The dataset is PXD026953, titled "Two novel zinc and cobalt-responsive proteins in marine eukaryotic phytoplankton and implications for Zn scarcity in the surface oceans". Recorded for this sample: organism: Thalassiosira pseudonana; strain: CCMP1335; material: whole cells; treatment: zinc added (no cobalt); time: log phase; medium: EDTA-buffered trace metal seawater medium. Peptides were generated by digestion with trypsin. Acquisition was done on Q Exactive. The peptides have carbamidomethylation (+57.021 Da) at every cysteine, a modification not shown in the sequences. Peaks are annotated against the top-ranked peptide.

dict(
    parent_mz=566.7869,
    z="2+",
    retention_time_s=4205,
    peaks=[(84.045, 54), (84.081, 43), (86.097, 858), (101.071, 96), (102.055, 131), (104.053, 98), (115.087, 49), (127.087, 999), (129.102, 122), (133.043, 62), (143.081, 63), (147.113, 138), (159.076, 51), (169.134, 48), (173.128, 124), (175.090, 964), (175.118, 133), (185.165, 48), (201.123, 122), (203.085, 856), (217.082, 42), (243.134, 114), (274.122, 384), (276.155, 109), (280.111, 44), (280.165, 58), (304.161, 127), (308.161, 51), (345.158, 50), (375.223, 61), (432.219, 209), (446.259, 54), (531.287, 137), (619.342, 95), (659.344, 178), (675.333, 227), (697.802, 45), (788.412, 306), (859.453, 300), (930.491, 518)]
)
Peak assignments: 175.090 (a2), 86.097 (immonium L/I), 203.085 (b2), 930.491 (y9), 274.122 (b3), 788.412 (y7), 859.453 (y8), 675.333 (y6), 147.113 (y1), 102.055 (immonium E), 129.102 (y1-18), 276.155 (y2), 104.053 (immonium M), 143.081 (int(AA)), 375.223 (y3), 84.045 (immonium E-18), 446.259 (y4), 345.158 (b4), 115.087 (int(AA-28)), 84.081 (immonium K-17)
Call: AMAAINDAVEK [99%]
Modifications: none | Formula: C47H81N13O17S | Mass error: -0.1 ppm | Bonds covered: 8 of 10 | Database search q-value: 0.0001 | Protein: Uncharacterized protein (THAPSDRAFT_10417, B8LCK9) | Location: 205-215